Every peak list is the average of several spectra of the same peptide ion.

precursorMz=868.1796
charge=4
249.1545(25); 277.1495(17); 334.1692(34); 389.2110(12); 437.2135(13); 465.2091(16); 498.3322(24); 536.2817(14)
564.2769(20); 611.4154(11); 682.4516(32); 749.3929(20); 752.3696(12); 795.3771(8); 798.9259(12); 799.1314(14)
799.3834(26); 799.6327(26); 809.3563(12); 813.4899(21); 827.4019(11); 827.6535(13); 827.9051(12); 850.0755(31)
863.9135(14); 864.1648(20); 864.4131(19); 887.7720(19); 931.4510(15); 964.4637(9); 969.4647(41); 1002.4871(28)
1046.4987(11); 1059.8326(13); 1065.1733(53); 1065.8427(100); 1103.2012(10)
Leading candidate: YLGMVNMIGTHFEENHVATGFGNHMAIPILR
Estimated confidence: highly likely
Not ruled out: nothing close
Chemical formula: C155H237N43O42S3
Share of listed intensity explained: 78%
Cleavages seen: 14 of 30
Assigned peaks: 1065.1733 y29(3+), 969.4647 y26(3+), 334.1692 b3, 682.4516 y6, 850.0755 y23(3+), 1002.4871 y27(3+), 799.3834 y29(4+) isotope, 799.6327 y29(4+) 2nd isotope, 249.1545 a2, 498.3322 y4, 813.4899 y7, 864.1648 prec-17(4+) isotope, 564.2769 b5, 749.3929 y14(2+), 864.4131 prec-17(4+) 2nd isotope, 887.7720 y24(3+), 277.1495 b2, 465.2091 b4, 931.4510 y25(3+), 863.9135 prec-17(4+), 536.2817 a5, 799.1314 y29(4+), 827.6535 y30(4+) isotope, 437.2135 a4, 827.9051 y30(4+) 2nd isotope, 809.3563 b7, 798.9259 y15(2+), 611.4154 y5, 827.4019 y30(4+)

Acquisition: The sample under study is from Zea mays. Fragmentation type: CID.